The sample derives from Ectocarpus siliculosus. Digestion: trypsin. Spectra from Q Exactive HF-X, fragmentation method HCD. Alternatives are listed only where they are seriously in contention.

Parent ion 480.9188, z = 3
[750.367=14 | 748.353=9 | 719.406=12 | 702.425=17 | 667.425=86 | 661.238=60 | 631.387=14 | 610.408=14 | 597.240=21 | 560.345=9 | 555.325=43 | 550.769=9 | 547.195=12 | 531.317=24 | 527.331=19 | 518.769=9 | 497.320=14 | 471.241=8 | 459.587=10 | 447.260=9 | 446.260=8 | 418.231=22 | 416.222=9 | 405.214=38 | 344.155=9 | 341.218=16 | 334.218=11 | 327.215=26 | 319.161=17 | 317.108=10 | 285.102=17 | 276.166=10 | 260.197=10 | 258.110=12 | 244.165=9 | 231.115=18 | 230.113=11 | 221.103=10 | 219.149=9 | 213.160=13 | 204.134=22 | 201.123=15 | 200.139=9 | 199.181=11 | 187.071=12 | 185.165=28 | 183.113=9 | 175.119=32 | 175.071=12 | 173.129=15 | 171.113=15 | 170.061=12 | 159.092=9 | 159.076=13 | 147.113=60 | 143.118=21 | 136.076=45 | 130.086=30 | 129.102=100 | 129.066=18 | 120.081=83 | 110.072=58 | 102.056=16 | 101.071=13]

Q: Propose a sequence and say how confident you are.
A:
  HM(+15.99)FDNIGIRPPK | 99%

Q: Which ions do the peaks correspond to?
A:
y1: 147.113
y2: 244.165
y3: 341.218
y3^2: 171.113
y4: 497.320
y5: 610.408
y6: 667.425
y6^2: 334.218
b2: 285.102
b4: 547.195
b5: 661.238
b9^2: 550.769
y1-H2O: 129.102
y1-NH3: 130.086
b2-CH4SO: 221.103
b5-CH4SO: 597.240
p-CH4SO^3: 459.587
int(GIR): 327.215
Imm-H: 110.072
Imm-F: 120.081

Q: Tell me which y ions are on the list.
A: y1, y2, y3, y4, y5 and y6.

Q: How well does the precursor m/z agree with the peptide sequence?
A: Theoretical m/z 480.9187; mass error +0.1 ppm.

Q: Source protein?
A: AAA+ ATPase domain-containing protein (Esi_0058_0015, D7G4Q9), residues 217 to 228.